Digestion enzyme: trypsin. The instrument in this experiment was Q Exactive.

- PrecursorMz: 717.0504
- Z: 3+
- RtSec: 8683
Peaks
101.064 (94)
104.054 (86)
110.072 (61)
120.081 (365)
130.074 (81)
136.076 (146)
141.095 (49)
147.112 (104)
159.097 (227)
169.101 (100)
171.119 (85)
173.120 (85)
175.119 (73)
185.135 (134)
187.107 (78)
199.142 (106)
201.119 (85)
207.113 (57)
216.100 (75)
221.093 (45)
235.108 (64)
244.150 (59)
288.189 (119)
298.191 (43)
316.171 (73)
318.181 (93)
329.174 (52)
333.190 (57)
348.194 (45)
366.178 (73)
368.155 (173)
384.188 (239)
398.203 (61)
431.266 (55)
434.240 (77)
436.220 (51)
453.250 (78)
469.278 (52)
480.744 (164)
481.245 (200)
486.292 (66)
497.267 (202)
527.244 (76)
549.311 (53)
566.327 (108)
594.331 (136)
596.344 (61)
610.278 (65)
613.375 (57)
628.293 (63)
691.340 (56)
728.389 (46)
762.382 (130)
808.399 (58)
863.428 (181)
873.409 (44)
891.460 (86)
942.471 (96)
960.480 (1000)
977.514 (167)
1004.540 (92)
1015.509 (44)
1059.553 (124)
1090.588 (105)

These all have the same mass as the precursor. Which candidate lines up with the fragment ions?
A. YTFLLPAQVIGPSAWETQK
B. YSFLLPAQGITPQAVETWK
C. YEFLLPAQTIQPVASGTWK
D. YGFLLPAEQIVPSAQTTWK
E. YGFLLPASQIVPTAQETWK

YGFLLPASQIVPTAQETWK, listed as E.

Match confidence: 99%
Fragment assignments:
147.112 → y1
333.190 → y2
434.240 → y3
691.340 → y5
762.382 → y6
863.428 → y7
960.480 → y8
480.744 → y8++
1059.553 → y9
221.093 → b2
368.155 → b3
481.245 → b4
594.331 → b5
977.514 → b9
1090.588 → b10
316.171 → y2-NH3
942.471 → y8-H2O
453.250 → a4
216.100 → internal-SQ
318.181 → internal-GFL
384.188 → internal-PASQ
398.203 → internal-PTAQ
431.266 → internal-GFLL
527.244 → internal-PTAQE
596.344 → internal-PASQIV
628.293 → internal-PTAQET
120.081 → immonium F
136.076 → immonium Y